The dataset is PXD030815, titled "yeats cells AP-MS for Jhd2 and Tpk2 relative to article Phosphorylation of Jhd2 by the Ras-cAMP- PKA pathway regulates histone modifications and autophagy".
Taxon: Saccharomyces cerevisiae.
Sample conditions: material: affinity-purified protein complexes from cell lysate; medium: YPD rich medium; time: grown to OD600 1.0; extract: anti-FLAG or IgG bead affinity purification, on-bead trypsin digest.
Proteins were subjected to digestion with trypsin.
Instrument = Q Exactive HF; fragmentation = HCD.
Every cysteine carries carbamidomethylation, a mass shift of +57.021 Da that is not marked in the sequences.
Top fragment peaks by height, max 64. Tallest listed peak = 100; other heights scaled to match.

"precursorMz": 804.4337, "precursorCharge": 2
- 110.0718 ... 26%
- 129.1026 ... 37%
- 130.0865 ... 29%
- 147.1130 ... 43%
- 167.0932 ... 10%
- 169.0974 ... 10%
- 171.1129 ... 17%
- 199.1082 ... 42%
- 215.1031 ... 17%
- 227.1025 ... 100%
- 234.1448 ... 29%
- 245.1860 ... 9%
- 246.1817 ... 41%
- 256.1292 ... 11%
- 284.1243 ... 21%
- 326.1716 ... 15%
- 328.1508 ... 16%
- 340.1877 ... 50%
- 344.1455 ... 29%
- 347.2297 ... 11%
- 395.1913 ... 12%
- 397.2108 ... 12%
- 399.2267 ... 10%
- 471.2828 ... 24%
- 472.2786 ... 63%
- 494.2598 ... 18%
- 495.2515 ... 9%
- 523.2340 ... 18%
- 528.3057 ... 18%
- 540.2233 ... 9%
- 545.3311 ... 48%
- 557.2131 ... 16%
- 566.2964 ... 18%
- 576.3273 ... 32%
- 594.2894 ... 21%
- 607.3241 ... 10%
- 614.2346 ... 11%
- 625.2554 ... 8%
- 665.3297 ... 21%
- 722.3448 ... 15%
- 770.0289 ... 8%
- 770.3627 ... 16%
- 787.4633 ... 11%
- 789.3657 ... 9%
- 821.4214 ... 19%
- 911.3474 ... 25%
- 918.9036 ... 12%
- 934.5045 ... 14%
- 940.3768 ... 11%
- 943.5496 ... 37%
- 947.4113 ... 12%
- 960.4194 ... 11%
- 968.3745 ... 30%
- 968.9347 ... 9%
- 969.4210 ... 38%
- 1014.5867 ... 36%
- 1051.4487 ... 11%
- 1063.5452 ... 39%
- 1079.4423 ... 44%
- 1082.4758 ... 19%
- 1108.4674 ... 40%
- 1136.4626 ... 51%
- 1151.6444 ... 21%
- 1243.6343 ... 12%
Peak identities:
110.0718 immonium H
129.1026 y1-H2O
130.0865 y1-NH3
147.1130 y1
215.1031 b2
234.1448 y2
328.1508 int. EPT
340.1877 int. LEP
344.1455 b3
347.2297 y3
399.2267 int. GVLE
472.2786 y9^2+
528.3057 y5-NH3
545.3311 y5
566.2964 a5
576.3273 y11^2+
594.2894 b5
665.3297 b6
722.3448 b7
787.4633 y7
821.4214 b8
934.5045 b9
943.5496 y9
1014.5867 y10
1063.5452 b10
1151.6444 y11
1243.6343 b12-H2O
Potential peptides:
#1 VDEIHAGVLEPTISK (0.99)
Mods: none
Monoisotopic mass: 1606.8566 Da
Mass error: -2.4 ppm
Explained intensity: 48%
Bonds covered: 12 of 14
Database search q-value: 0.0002
Protein: T-complex protein 1 subunit alpha (TCP1, P12612)
Location: 510-524
Taxon: Saccharomyces cerevisiae
Neutral mass: 1606.853 Da
Peptide ends: one end was not made by the enzyme